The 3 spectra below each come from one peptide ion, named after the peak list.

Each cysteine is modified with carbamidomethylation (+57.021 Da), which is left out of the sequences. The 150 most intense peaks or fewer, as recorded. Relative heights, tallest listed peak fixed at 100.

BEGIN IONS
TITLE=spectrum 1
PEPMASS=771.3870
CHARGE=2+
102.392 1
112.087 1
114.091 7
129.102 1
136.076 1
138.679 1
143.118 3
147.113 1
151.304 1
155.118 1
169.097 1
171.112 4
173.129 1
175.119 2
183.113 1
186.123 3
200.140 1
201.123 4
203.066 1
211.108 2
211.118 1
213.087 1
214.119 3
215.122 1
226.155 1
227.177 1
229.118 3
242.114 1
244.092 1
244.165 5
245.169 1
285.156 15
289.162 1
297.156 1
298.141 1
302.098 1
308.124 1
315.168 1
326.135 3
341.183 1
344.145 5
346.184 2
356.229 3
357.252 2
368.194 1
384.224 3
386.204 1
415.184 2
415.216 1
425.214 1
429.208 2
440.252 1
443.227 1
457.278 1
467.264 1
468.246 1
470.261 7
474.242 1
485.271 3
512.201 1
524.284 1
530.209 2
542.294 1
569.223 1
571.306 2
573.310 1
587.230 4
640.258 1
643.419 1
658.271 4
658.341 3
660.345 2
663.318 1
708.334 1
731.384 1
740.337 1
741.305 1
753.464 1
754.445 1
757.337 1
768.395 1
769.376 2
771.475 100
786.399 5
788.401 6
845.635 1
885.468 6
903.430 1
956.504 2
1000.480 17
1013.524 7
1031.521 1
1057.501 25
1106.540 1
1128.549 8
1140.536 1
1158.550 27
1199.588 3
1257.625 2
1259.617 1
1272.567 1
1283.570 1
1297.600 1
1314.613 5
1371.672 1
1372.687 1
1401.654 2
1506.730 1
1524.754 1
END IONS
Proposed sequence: AVNVTGPDGASVQGGGR
ID confidence: firm, 99%
Monoisotopic mass: 1540.7594 Da; Mass error: +0.0 ppm; Bonds covered: 14 of 16
Assigned peaks:
ion	m/z
immonium R-NH3	112.087
a2	143.118
b2	171.112
internal-VT-CO	173.129
y1	175.119
internal-VT-H2O	183.113
internal-VN-CO	186.123
internal-VT	201.123
internal-PD	213.087
internal-VN	214.119
internal-VN isotope	215.122
internal-DGA	244.092
b3	285.156
y3	289.162
internal-NVT-H2O	297.156
internal-NVT	315.168
y4	346.184
a4	356.229
b4	384.224
internal-ASVQ	386.204
a5	457.278
b5-H2O	467.264
b5-NH3	468.246
y5	474.242
b5	485.271
b6-H2O	524.284
b6	542.294
y6	573.310
y7	660.345
y8	731.384
y9	788.401
y10	903.430
y11	1000.480
y12	1057.501
y13-H2O	1140.536
y13	1158.550
y14	1257.625
y15	1371.672
y15 isotope	1372.687

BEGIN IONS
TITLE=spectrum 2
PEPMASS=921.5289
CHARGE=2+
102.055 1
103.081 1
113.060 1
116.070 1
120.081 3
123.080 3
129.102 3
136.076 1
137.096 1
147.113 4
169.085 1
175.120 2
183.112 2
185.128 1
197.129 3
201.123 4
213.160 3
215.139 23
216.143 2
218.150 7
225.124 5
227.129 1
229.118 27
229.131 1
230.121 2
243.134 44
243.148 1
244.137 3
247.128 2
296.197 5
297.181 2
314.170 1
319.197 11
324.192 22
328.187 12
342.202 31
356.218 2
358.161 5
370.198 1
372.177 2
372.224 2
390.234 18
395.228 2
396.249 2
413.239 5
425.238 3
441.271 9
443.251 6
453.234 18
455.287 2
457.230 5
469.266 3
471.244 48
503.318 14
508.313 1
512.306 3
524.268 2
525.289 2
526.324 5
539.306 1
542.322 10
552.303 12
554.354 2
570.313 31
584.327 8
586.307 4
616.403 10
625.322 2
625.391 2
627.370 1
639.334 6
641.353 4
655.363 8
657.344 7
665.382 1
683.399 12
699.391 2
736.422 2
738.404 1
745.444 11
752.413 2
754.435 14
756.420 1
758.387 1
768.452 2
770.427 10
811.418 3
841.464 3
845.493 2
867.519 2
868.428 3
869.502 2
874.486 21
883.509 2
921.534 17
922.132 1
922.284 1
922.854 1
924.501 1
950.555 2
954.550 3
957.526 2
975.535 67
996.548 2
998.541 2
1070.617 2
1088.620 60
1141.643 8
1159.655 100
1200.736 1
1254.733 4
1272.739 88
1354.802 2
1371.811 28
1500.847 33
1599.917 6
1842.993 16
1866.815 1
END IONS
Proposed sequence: ELVEVIALTEELLATAK
ID confidence: firm, 99%
Monoisotopic mass: 1841.0397 Da; Mass error: +1.9 ppm; Bonds covered: 15 of 16
Assigned peaks:
ion	m/z
a1	102.055
y1-H2O	129.102
y1	147.113
internal-IA	185.128
y2-NH3	201.123
internal-LV	213.160
a2	215.139
a2 isotope	216.143
y2	218.150
b2-H2O	225.124
internal-VE	229.118
internal-VE isotope	230.121
b2	243.134
b2 isotope	244.137
y3	319.197
b3-H2O	324.192
internal-VEV	328.187
b3	342.202
internal-ELL	356.218
internal-EEL	372.177
y4-H2O	372.224
y4	390.234
internal-EVIA	413.239
internal-LVEV	441.271
a4	443.251
b4-H2O	453.234
b4	471.244
y5	503.318
a5	542.322
b5-H2O	552.303
b5	570.313
y6	616.403
b6-H2O	665.382
b6	683.399
b7-H2O	736.422
y7	745.444
b7	754.435
b8	867.519
y8	874.486
b9-H2O	950.555
y9-H2O	957.526
y9	975.535
y10-H2O	1070.617
y10	1088.620
y11-H2O	1141.643
y11	1159.655
y12-H2O	1254.733
y12	1272.739
y13	1371.811
y14	1500.847
y15	1599.917

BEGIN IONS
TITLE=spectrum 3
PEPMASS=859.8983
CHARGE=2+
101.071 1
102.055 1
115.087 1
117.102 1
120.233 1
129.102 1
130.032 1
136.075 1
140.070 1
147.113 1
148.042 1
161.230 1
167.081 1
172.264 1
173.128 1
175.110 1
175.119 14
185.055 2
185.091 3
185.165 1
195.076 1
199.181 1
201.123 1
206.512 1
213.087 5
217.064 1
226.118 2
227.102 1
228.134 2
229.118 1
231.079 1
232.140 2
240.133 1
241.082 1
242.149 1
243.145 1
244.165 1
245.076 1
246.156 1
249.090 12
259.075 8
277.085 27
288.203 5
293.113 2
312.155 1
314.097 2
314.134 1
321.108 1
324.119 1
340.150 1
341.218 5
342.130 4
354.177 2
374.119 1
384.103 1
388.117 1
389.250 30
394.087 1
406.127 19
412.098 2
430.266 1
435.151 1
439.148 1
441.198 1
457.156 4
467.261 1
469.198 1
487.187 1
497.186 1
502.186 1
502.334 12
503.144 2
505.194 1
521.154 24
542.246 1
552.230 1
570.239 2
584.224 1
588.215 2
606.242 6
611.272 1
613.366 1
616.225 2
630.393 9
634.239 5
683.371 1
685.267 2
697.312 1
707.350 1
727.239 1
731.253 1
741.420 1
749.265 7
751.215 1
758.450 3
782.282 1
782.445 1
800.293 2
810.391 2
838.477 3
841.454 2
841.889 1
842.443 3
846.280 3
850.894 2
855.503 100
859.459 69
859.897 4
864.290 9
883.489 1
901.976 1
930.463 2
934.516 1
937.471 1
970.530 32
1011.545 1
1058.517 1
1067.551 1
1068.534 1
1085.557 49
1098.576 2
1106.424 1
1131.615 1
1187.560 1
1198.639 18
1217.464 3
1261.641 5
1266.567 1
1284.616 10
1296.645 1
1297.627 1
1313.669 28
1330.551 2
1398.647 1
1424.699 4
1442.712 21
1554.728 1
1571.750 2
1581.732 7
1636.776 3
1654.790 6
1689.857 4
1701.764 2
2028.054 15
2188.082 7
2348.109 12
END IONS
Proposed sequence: M(ox)EEDLDDPQQITIR
ID confidence: firm, 99%
Monoisotopic mass: 1717.7829 Da; Mass error: -0.5 ppm; Bonds covered: 13 of 13
Assigned peaks:
ion	m/z
immonium Q	101.071
immonium E	102.055
y1	175.119
internal-DL-CO	201.123
b2-CH4SO	213.087
internal-PQ	226.118
internal-DL	229.118
internal-QI	242.149
internal-ED	245.076
a2	249.090
b2-H2O	259.075
b2	277.085
y2	288.203
b3-CH4SO	342.130
internal-PQQ	354.177
internal-EED	374.119
b3-H2O	388.117
y3	389.250
b3	406.127
internal-LDDP	441.198
b4-CH4SO	457.156
internal-PQQI	467.261
y4	502.334
b4-H2O	503.144
b4	521.154
b5-CH4SO	570.239
a5	606.242
y5-NH3	613.366
b5-H2O	616.225
y5	630.393
b5	634.239
b6-CH4SO	685.267
b6-H2O	731.253
y6-NH3	741.420
b6	749.265
y6	758.450
b7-CH4SO	800.293
y7-NH3	838.477
b7-H2O	846.280
precursor-H2O++	850.894
y7	855.503
precursor++	859.897
b7	864.290
y8	970.530
y9-H2O	1067.551
y9-NH3	1068.534
y9	1085.557
y10	1198.639
b10	1217.464
y11-NH3	1296.645
y11	1313.669
b11	1330.551
y12-H2O	1424.699
y12	1442.712
y13-NH3	1554.728
y13	1571.750

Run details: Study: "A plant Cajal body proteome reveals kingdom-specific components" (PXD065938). Species of origin: Nicotiana benthamiana. The study isolates plant Cajal bodies from Nicotiana benthamiana leaves by fluorescence-activated nuclei and particle sorting of coilin-GFP-labelled particles and profiles them by label-free proteomics against nuclear input and negative-control samples. TurboID proximity labelling with Cajal body proteins as baits, against free TurboID, complements the isolated proteome. The deposited runs are search-engine peak list partitions, each pooling spectra from all samples of one experiment. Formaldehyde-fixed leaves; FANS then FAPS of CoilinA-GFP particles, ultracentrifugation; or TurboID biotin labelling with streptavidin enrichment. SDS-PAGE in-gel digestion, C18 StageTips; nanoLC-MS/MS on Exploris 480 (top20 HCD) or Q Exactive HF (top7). Digested with trypsin. Note that fragments of known charge are reported as if singly charged.